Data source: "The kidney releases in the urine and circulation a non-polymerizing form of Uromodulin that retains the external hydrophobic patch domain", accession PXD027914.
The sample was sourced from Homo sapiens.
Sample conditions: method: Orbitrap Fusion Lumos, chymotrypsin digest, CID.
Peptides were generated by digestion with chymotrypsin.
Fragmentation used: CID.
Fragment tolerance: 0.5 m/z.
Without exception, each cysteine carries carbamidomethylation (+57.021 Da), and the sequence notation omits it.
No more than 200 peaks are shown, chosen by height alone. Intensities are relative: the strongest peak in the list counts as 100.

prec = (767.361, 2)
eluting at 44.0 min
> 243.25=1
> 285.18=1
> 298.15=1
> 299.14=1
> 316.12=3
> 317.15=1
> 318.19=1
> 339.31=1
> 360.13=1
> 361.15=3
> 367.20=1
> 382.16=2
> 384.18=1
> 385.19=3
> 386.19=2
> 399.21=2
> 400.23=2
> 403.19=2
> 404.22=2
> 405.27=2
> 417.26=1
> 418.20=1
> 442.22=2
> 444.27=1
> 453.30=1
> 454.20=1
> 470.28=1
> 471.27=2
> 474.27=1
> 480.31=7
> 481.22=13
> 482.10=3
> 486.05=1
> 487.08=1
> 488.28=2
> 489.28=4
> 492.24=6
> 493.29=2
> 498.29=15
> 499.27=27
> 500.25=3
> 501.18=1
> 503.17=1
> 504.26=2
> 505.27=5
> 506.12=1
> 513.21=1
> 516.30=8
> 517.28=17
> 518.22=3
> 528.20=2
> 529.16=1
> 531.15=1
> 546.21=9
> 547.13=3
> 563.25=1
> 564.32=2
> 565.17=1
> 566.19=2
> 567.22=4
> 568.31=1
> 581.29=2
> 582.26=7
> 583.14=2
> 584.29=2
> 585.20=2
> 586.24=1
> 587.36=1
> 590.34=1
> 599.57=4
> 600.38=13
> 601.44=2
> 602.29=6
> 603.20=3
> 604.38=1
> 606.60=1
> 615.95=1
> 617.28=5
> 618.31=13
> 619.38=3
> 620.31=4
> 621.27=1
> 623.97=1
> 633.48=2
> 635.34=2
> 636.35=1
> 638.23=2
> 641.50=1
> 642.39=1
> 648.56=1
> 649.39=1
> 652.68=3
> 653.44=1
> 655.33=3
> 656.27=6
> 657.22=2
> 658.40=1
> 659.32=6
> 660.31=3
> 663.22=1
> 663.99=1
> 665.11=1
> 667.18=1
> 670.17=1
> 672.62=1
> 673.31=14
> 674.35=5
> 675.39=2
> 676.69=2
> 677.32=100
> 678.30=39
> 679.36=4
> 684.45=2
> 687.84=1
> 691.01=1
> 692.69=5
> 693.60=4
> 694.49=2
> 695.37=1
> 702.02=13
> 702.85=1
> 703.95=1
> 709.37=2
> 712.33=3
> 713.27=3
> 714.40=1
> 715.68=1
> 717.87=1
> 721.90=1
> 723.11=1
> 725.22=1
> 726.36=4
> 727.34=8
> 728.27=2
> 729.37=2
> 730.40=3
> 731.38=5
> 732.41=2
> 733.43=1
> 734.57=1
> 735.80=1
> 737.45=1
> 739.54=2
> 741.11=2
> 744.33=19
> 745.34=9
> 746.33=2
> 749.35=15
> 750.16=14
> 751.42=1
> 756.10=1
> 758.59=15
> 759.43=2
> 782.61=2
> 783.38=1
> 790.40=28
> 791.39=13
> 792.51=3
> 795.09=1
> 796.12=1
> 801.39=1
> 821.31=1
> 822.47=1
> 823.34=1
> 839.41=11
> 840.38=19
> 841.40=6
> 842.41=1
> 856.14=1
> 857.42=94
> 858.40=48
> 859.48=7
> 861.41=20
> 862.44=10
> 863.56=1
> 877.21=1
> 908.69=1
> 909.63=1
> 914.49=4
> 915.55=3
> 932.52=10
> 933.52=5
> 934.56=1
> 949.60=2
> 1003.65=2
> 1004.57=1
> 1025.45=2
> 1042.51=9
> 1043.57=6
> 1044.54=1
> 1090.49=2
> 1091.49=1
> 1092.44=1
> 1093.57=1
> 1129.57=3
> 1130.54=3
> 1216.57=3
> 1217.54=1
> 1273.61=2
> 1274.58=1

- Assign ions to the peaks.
  405.27 y4
492.24 y5 +S
620.31 y6 +Q
677.32 y7 +G
790.40 y8 +I
861.41 y9 +A
932.52 y10 +A
673.31 b8
744.33 b9 +A
857.42 b10 +I
1042.51 b12 +GQ
1129.57 b13 +S
1216.57 b14 +S
659.32 y7-H2O
655.33 b8-H2O
656.27 b8-NH3
726.36 b9-H2O
727.34 b9-NH3
839.41 b10-H2O
840.38 b10-NH3
758.59 prec-H2O(2+)
493.29 y5 13C
621.27 y6 13C
657.22 b8-NH3 13C
674.35 b8 13C
678.30 y7 13C
728.27 b9-NH3 13C
745.34 b9 13C
791.39 y8 13C
841.40 b10-NH3 13C
858.40 b10 13C
862.44 y9 13C
933.52 y10 13C
1043.57 b12 13C
1217.54 b14 13C

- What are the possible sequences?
  QGGSNSAAAIGQSSGEL [confident]